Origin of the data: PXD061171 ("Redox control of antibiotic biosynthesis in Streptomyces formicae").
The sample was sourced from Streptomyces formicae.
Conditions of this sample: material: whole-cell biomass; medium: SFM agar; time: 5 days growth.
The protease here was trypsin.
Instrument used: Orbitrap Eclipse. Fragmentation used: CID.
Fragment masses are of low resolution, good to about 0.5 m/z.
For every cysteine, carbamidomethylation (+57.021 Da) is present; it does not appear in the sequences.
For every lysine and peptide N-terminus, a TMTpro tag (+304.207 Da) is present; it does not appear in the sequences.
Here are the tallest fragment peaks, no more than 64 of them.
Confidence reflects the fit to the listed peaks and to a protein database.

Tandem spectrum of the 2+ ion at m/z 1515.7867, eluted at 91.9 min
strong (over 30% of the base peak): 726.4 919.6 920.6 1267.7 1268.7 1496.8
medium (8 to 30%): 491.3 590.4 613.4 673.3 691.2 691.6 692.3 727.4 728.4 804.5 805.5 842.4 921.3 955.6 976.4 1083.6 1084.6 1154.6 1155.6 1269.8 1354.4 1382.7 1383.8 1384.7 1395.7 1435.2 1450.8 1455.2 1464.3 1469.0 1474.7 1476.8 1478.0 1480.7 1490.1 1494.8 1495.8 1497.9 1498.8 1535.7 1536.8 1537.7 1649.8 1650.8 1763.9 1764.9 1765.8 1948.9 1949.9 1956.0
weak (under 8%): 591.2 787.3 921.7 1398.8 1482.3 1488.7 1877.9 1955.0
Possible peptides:
- ADVTLN(deam)GTTQNDIDLAELDLGAVGPGR (0.90)
Modified residues: deamidation on N6; Formula: C122[13C]7H213N33[15N]2O48; Precursor error: +3.7 ppm; Intensity explained: 42%; Cleavages seen: 12 of 26; Neutral mass: 3029.559 Da; Residues the ladder does not order: A1-D2, T4-L5, T8-D12, E17-D19, G21-R27
Ion assignments:
919.6  b6
920.6  b6 13C
726.4  y8
1267.7  y13
727.4  y8 13C
804.5  b5
491.3  b2
1495.8  y15
590.4  b3
1154.6  y12
1763.9  b14
1083.6  y11
1382.7  y14
805.5  b5 13C
1535.7  b12
613.4  y7
673.3  b4-H2O
976.4  b7
591.2  b3 13C